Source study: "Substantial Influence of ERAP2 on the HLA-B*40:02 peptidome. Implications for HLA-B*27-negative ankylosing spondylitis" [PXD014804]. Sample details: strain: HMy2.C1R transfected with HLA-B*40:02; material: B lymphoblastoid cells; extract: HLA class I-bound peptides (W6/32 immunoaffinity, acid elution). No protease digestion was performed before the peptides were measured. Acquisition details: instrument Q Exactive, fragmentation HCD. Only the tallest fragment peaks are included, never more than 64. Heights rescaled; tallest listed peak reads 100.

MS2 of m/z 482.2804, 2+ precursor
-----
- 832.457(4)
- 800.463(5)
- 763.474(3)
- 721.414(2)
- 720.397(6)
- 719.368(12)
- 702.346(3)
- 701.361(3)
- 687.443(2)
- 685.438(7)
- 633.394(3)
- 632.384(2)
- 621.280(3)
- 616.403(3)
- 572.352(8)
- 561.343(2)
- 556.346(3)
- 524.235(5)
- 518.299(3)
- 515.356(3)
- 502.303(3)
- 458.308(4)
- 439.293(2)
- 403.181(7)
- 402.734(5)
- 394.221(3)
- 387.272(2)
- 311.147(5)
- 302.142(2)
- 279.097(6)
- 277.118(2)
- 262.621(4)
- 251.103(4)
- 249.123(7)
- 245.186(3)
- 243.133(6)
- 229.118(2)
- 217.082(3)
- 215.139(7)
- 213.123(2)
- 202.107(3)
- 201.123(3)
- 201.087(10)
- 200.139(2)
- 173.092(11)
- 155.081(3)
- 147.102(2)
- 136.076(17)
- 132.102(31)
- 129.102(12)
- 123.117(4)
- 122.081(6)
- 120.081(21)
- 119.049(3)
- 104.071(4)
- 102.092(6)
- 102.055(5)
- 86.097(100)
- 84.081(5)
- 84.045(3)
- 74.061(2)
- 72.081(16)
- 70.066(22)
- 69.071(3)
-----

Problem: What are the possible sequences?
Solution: FEKISNII
How sure: fairly high

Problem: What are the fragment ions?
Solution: {"imm E-H2O": 84.045, "imm K-NH3": 84.081, "imm L/I": 86.097, "imm E": 102.055, "imm F": 120.081, "y1+": 132.102, "internal IS": 201.123, "y2+": 245.186, "a2+": 249.123, "b2+": 277.118, "b4+": 518.299, "y6+": 687.443, "b6-H2O+": 701.361, "b6-NH3+": 702.346, "b6+": 719.368, "b7+": 832.457}

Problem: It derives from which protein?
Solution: Ras-related GTP-binding protein A (RRAGA, Q7L523), residues 228 to 235; it is shared, with other genes numbering 1.

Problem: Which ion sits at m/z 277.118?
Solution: The identity of the m/z 277.118 peak is b2+: the first 2 residues (FE), charge 1+.